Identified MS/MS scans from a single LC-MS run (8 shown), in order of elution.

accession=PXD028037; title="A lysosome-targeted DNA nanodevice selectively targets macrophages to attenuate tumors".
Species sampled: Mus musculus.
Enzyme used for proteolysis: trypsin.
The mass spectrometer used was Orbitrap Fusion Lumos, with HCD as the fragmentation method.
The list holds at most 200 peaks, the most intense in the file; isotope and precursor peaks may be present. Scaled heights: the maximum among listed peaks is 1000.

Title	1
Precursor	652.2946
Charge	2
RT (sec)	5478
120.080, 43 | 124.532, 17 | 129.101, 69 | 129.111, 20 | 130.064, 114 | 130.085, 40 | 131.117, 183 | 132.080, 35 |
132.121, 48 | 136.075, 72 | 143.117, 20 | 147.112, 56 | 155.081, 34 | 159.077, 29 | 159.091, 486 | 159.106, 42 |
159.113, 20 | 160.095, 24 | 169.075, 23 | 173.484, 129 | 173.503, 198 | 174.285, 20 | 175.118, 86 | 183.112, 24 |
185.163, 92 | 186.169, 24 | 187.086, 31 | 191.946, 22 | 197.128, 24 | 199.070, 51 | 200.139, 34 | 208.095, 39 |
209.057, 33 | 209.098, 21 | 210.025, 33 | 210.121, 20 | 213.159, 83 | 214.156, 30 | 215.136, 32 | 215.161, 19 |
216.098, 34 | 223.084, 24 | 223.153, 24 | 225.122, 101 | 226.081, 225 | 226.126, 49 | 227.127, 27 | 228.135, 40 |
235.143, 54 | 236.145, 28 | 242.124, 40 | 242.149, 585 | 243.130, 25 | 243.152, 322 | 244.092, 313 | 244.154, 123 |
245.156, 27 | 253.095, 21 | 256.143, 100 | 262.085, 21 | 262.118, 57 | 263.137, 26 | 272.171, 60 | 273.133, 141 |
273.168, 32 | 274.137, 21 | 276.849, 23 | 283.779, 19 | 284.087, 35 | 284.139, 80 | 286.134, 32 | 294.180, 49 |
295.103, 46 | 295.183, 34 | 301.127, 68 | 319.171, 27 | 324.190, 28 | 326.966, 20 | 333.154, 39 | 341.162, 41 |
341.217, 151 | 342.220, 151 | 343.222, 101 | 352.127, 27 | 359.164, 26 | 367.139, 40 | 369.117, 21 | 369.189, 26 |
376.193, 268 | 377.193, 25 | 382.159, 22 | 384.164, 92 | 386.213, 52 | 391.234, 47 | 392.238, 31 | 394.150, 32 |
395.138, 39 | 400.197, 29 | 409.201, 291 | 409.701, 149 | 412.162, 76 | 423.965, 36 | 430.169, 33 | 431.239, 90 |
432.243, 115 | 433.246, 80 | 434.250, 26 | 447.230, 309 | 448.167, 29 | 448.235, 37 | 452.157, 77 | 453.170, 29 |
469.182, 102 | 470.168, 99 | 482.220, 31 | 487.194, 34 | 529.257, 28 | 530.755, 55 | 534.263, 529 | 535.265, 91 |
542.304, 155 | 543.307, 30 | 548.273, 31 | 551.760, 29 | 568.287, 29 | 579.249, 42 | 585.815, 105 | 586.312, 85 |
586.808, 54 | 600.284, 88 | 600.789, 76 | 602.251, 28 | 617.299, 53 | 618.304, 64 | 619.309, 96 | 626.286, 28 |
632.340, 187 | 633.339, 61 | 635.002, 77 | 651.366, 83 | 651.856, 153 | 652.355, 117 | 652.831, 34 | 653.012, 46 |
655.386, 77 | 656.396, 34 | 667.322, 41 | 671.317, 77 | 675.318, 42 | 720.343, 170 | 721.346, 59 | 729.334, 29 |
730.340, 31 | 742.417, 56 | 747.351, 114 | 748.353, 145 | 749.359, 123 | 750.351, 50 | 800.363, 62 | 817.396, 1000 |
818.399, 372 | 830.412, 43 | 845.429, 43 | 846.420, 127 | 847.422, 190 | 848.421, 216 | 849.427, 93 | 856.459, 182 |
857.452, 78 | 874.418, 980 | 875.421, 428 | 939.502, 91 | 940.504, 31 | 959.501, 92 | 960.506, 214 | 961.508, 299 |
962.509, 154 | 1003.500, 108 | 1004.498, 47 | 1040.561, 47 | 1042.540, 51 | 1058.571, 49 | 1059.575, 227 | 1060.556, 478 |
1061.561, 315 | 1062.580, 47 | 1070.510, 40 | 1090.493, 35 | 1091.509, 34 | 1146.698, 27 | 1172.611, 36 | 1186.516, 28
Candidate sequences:
- ENWGPWSAGGSR [firm]
Calculated monoisotopic mass: 1302.5741 Da
Share of listed intensity explained: 38%
From protein: Unconventional myosin-Ie (Myo1e, E9Q634)
Assigned peaks: y1 (175.12), y3 (319.17), y4 (376.19), y5 (447.23), y6 (534.26), y7 (720.34), y8 (817.40), y8++ (409.20), y9 (874.42), y10++ (530.76), b2 (244.09), b3 (430.17), b4 (487.19), y4-NH3 (359.16), y8-NH3 (800.36), y8-H2O++ (400.20), b2-H2O (226.08), b3-H2O (412.16), b4-H2O (469.18), b4-NH3 (470.17), a2 (216.10), GP internal (155.08), SA internal (159.08), PW-CO internal (256.14), NW-CO internal (273.13), PW internal (284.14), NW internal (301.13), WGP internal (341.16), imm(W) (159.09), imm(W) isotope (160.10), NW-CO internal isotope (274.14), y4 isotope (377.19), y8++ isotope (409.70), y5 isotope (448.24), y6 isotope (535.27), y7 isotope (721.35), y8 isotope (818.40), y9 isotope (875.42)

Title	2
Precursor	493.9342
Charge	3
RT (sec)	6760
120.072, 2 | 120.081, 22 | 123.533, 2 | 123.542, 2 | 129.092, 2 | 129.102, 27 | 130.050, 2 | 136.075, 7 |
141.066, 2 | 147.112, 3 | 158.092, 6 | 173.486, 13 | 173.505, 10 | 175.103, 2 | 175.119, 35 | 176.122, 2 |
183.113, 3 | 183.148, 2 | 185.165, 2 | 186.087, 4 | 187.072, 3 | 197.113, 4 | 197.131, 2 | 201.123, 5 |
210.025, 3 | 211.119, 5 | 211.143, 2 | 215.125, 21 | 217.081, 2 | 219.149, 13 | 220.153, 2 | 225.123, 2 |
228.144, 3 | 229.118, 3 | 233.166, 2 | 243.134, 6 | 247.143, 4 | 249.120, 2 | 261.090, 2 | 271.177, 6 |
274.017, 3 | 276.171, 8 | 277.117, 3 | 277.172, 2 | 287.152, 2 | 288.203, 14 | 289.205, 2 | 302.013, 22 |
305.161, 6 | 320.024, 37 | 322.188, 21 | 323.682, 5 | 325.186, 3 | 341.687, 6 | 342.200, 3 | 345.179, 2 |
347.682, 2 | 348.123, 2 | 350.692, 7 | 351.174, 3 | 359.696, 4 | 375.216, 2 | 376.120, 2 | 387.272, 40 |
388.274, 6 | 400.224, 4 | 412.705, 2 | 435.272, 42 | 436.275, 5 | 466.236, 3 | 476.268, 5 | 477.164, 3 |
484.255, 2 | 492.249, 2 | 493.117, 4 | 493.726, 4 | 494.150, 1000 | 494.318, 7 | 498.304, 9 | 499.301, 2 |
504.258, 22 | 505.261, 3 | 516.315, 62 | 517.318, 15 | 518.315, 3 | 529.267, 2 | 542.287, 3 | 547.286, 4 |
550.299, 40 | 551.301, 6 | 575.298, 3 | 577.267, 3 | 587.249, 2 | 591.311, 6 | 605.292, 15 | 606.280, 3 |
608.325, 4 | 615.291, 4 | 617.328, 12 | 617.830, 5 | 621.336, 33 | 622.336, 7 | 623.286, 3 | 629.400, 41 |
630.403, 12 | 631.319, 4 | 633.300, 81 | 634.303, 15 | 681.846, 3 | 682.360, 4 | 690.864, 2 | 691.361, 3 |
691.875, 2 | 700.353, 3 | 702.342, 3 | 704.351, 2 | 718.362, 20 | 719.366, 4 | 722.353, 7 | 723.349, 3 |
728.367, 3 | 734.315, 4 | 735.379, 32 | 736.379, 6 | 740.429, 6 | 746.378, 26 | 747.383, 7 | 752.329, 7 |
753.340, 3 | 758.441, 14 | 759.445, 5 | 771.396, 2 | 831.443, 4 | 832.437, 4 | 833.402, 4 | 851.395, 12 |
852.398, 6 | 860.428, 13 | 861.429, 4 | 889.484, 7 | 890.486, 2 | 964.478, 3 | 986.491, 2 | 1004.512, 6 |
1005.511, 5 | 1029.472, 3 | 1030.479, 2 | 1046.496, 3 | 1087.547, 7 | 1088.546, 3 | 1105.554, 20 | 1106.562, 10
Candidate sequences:
- VFKTDMELEVLR [firm]
Calculated monoisotopic mass: 1478.7803 Da
Share of listed intensity explained: 20%
From protein: Xaa-Pro dipeptidase (Pepd, Q11136)
Assigned peaks: y1 (175.12), y2 (288.20), y3 (387.27), y4 (516.32), y5 (629.40), y6 (758.44), y7 (889.48), y8 (1004.51), y9 (1105.55), y10++ (617.33), y11++ (690.86), b2 (247.14), b5 (591.31), b6 (722.35), b7 (851.40), b8 (964.48), y1-NH3 (158.09), y2-NH3 (271.18), y4-H2O (498.30), y6-H2O (740.43), y8-H2O (986.49), y9-H2O (1087.55), y10-H2O++ (608.33), b5-H2O++ (287.15), b6-H2O (704.35), a2 (219.15), LEV internal (342.20), KTD internal (345.18), TDM internal (348.12), DME internal (376.12), TDME internal (477.16), FKTD internal (492.25), imm(F) (120.08), y1 isotope (176.12), a2 isotope (220.15), y2 isotope (289.21), y3 isotope (388.27), y4 isotope (517.32), y10++ isotope (617.83), y5 isotope (630.40), y11++ isotope (691.36), y6 isotope (759.45), b7 isotope (852.40), y7 isotope (890.49), y8 isotope (1005.51), y9-H2O isotope (1088.55), y9 isotope (1106.56)
Probably co-isolated: ARFEELNADLFR (3+), giving b2 (228.14), y2 (322.19), b3 (375.22), y3 (435.27), b4 (504.26), y4 (550.30), y5 (621.34), b5 (633.30), y6 (735.38), b6 (746.38), b7 (860.43), b9 (1046.50)

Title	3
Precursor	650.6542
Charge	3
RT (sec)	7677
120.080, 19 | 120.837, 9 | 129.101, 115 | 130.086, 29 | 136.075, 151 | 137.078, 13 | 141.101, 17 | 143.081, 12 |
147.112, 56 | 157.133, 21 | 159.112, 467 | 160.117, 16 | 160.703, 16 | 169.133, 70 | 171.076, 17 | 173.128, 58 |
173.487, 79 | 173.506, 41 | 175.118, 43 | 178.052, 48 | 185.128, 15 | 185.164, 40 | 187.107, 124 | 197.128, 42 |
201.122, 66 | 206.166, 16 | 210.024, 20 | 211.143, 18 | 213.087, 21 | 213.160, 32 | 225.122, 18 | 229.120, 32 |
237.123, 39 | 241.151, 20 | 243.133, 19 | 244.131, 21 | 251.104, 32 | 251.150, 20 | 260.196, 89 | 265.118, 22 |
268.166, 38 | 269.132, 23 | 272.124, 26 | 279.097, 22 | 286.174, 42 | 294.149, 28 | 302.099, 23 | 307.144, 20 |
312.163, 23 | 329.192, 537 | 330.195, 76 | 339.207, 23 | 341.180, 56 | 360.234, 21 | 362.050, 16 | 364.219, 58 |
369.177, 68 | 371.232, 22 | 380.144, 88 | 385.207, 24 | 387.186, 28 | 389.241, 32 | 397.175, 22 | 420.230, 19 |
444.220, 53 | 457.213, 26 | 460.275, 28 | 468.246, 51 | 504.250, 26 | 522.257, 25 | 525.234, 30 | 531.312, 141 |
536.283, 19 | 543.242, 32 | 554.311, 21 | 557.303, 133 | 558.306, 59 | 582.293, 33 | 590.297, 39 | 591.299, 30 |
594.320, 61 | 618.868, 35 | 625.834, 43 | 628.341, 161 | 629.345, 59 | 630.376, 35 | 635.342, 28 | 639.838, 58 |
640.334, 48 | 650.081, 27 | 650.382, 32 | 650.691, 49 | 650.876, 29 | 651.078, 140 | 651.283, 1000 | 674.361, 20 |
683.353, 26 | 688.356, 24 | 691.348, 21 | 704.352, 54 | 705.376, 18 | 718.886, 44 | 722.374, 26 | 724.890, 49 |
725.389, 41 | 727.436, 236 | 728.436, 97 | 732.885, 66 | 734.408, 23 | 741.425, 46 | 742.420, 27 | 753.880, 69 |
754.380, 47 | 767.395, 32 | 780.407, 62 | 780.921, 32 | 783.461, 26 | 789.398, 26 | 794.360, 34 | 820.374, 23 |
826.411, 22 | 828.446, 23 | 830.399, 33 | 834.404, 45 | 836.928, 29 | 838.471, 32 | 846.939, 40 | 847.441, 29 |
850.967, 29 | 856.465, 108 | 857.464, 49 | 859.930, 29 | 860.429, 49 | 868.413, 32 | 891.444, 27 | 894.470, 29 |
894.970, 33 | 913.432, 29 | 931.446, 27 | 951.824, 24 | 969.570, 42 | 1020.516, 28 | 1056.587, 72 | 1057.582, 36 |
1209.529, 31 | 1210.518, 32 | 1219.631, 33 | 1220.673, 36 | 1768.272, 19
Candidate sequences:
- EGDIQSTVTYDLALDPGR [firm]
Calculated monoisotopic mass: 1948.9378 Da
Share of listed intensity explained: 22%
Assigned peaks: y1 (175.12), y3 (329.19), y4 (444.22), y5 (557.30), y6 (628.34), y7 (741.43), y11 (1219.63), y13++ (704.35), b3 (302.10), b5 (543.24), b8 (830.40), b9 (931.45), b11 (1209.53), y3-NH3 (312.16), b4-H2O (397.18), b5-H2O (525.23), b9-H2O (913.43), TYD internal (380.14), imm(Y) (136.08), imm(Y) isotope (137.08), y3 isotope (330.20), y5 isotope (558.31), y6 isotope (629.35)

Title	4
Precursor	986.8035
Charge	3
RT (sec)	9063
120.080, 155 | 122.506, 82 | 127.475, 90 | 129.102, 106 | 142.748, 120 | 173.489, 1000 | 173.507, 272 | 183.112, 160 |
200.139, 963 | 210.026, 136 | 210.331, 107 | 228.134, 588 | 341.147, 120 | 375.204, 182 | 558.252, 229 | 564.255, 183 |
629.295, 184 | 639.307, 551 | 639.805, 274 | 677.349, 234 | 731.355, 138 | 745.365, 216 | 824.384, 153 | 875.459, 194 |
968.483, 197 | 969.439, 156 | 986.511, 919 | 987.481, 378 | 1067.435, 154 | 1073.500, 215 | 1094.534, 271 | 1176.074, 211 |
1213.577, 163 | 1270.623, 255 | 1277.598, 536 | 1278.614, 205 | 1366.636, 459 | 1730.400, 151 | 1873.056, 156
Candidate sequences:
- NIFSFYLNRDPEGQPGGELM(ox)LGGTDSK [good]
Calculated monoisotopic mass: 2957.3865 Da
Share of listed intensity explained: 40%
Assigned peaks: y6 (564.26), y7 (677.35), y8 (824.38), y13 (1277.60), y13++ (639.31), b2 (228.13), b3 (375.20), b10 (1270.62), y1-H2O (129.10), a2 (200.14), PGGE internal (341.15), imm(F) (120.08), y13++ isotope (639.81)

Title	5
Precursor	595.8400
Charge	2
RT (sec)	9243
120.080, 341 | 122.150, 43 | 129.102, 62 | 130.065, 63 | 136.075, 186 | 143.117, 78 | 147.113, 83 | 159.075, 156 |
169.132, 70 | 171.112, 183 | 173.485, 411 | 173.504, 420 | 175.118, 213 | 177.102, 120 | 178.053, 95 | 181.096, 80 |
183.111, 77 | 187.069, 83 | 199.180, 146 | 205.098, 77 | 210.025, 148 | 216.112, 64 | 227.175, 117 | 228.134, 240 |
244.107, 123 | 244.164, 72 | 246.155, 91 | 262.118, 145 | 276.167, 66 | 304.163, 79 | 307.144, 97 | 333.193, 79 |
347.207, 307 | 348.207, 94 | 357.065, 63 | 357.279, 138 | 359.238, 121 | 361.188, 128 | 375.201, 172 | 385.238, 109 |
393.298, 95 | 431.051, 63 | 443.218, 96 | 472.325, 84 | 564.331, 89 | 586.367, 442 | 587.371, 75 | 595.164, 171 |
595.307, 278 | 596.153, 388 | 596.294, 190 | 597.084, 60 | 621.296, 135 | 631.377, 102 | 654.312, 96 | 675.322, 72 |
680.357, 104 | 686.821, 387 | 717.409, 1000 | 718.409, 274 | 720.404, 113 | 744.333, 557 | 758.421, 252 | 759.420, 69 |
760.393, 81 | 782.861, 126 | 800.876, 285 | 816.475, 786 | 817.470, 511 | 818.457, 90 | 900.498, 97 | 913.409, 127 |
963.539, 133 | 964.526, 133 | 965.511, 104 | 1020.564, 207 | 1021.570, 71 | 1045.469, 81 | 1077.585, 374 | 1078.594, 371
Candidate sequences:
- LGGFVMNILAR [firm]
Calculated monoisotopic mass: 1189.6641 Da
Share of listed intensity explained: 42%
From protein: Symplekin (Sympk, Q80X82)
Assigned peaks: y1 (175.12), y2 (246.16), y3 (359.24), y4 (472.33), y5 (586.37), y6 (717.41), y7 (816.48), y8 (963.54), y9 (1020.56), y10 (1077.59), b2 (171.11), b3 (228.13), b4 (375.20), a2 (143.12), a4 (347.21), GGF internal (262.12), GFV internal (304.16), GGFV internal (361.19), imm(F) (120.08), y5 isotope (587.37), y6 isotope (718.41), y9 isotope (1021.57), y10 isotope (1078.59)

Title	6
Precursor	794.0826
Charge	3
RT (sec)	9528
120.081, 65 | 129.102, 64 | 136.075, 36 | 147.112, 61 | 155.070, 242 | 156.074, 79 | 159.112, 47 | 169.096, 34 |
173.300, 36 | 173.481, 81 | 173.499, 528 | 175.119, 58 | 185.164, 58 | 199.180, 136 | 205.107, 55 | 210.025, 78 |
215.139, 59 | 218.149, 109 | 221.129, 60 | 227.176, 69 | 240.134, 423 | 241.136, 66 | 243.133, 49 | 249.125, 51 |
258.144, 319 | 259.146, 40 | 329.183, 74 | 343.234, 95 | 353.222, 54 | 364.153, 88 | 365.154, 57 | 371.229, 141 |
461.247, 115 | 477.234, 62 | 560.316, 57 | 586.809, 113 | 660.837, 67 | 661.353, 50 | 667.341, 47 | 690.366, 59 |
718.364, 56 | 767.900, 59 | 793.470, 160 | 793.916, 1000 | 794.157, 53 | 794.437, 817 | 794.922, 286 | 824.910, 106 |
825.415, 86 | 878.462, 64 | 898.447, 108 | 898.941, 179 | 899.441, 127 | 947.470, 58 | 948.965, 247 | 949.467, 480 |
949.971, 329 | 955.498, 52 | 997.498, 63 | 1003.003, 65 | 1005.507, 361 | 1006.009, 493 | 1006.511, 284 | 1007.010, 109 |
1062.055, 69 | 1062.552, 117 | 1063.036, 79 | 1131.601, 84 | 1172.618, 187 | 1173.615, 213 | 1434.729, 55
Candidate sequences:
- GSLIITFDVDFPKEQLTEEAK [firm]
Calculated monoisotopic mass: 2379.2210 Da
Share of listed intensity explained: 52%
From protein: DnaJ homolog subfamily B member 11 (Dnajb11, Q99KV1)
Assigned peaks: y1 (147.11), y2 (218.15), y6 (690.37), y8 (947.47), y10 (1172.62), y10++ (586.81), y12 (1434.73), y14++ (824.91), y15++ (898.45), y16++ (948.97), y17++ (1005.51), y18++ (1062.06), b3 (258.14), b4 (371.23), y1-H2O (129.10), y3-H2O (329.18), b3-H2O (240.13), b4-H2O (353.22), a4 (343.23), TFD internal (364.15), ITFD internal (477.23), imm(F) (120.08), b3-H2O isotope (241.14), b3 isotope (259.15), y14++ isotope (825.42), y15++ isotope (898.94), y15++ 2nd isotope (899.44), y16++ isotope (949.47), y16++ 2nd isotope (949.97), y17++ isotope (1006.01), y17++ 2nd isotope (1006.51), y17++ 3rd isotope (1007.01), y18++ isotope (1062.55), y10 isotope (1173.62)

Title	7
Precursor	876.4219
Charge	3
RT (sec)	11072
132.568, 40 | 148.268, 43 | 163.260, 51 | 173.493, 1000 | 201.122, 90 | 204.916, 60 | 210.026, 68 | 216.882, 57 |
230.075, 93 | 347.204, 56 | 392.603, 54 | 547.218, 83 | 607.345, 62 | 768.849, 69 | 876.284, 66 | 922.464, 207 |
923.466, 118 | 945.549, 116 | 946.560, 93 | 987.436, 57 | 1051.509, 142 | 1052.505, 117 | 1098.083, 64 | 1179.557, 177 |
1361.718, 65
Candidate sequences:
- DNYTALTELDAQIQEGEEFLTAR [good]
Calculated monoisotopic mass: 2626.2399 Da
Share of listed intensity explained: 35%
From protein: Interferon-induced very large GTPase 1 (Gvin1, Q80SU7)
Assigned peaks: y3 (347.20), y5 (607.35), y8 (922.46), y9 (1051.51), y10 (1179.56), b2 (230.08), b5-H2O (547.22), y8 isotope (923.47), y9 isotope (1052.51)

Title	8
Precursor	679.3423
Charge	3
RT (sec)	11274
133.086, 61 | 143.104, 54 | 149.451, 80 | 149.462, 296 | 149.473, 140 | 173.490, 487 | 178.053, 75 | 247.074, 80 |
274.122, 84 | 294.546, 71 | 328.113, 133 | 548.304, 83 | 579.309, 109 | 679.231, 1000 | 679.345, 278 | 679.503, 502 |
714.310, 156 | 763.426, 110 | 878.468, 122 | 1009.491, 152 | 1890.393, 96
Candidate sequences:
- LC(cam)PDDLITVMDAITFSPK [good]
Calculated monoisotopic mass: 2035.0006 Da
Share of listed intensity explained: 21%
From protein: Neuroblastoma amplified sequence (Nbas, E9Q411)
Assigned peaks: y5 (579.31), y7 (763.43), y8 (878.47), y9 (1009.49), b2 (274.12), b6 (714.31), PDD internal (328.11)